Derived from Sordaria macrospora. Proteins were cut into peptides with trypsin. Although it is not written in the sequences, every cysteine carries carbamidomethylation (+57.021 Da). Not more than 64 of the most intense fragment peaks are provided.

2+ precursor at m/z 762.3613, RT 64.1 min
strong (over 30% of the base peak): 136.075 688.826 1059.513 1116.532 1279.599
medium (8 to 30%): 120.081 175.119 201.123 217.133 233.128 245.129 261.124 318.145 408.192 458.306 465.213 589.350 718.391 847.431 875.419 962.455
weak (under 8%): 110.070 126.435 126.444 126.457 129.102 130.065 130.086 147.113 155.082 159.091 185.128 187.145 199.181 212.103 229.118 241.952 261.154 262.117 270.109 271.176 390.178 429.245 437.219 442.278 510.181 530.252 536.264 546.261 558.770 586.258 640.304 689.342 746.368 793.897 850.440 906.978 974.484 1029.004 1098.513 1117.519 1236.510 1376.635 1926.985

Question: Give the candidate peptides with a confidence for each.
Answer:
1. FPYGPDEQ(+0.98)MGIIR	secure

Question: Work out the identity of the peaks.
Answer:
| m/z | ion |
|---|---|
| 175.119 | y_1 |
| 458.306 | y_4 |
| 589.350 | y_5 |
| 718.391 | y_6 |
| 847.431 | y_7 |
| 962.455 | y_8 |
| 1059.513 | y_9 |
| 530.252 | y_9++ |
| 1116.532 | y_10 |
| 558.770 | y_10++ |
| 1279.599 | y_11 |
| 640.304 | y_11++ |
| 1376.635 | y_12 |
| 688.826 | y_12++ |
| 245.129 | b_2 |
| 408.192 | b_3 |
| 465.213 | b_4 |
| 1236.510 | b_11 |
| 271.176 | y_2-NH3 |
| 1098.513 | y_10-H2O |
| 390.178 | b_3-H2O |
| 217.133 | a_2 |
| 437.219 | a_4 |
| 155.082 | int GP |
| 233.128 | int PY-CO |
| 261.124 | int PY |
| 270.109 | int GPD |
| 318.145 | int PYG |
| 120.081 | Imm-F |
| 136.075 | Imm-Y |

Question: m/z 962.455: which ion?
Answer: For m/z 962.455, the assignment is y_8: the last 8 residues (DEQMGIIR), charge 1+.